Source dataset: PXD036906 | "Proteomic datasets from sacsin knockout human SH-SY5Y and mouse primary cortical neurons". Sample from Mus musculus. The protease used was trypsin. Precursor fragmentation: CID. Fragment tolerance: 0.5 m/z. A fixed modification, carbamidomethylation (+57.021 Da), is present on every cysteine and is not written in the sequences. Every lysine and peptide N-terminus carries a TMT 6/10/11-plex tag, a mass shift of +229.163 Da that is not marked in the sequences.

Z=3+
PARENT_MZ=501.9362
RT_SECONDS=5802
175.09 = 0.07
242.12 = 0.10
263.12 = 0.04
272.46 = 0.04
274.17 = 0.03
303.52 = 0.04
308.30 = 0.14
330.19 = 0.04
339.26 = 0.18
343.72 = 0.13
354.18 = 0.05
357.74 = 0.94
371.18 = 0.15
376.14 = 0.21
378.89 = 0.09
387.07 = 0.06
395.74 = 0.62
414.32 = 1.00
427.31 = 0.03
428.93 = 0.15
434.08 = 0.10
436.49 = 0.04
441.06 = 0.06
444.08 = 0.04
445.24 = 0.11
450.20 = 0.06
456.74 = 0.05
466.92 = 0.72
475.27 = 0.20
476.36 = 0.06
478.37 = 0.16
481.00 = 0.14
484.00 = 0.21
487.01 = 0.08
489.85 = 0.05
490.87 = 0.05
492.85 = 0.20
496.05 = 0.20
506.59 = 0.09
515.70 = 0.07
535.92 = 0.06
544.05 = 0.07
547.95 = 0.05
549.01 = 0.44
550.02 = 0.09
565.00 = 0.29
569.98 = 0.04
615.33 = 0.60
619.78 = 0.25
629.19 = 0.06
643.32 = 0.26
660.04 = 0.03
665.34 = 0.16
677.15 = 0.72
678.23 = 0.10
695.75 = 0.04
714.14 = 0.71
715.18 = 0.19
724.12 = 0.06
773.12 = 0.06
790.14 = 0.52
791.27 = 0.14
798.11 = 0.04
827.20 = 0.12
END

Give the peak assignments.
- 434.08: y3 +CVR
- 549.01: y4 +D
- 677.15: y5 +Q
- 339.26: y5^2
- 790.14: y6 +L
- 395.74: y6^2
- 445.24: y7^2 +V
- 481.00: y8^2 +A
- 544.05: b2 +WQ
- 714.14: b4 +AV
- 827.20: b5 +L
- 414.32: b5^2
- 478.37: b6^2 +Q
- 665.34: b9^2 +DCV
- 660.04: y5-NH3
- 773.12: y6-NH3
- 615.33: b8^2 or b3
- 496.05: prec-H2O^3
- 550.02: y4 M+1
- 678.23: y5 M+1
- 715.18: b4 M+1
- 791.27: y6 M+1

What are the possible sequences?
WQAVLQDCVR
Probability correct: 99%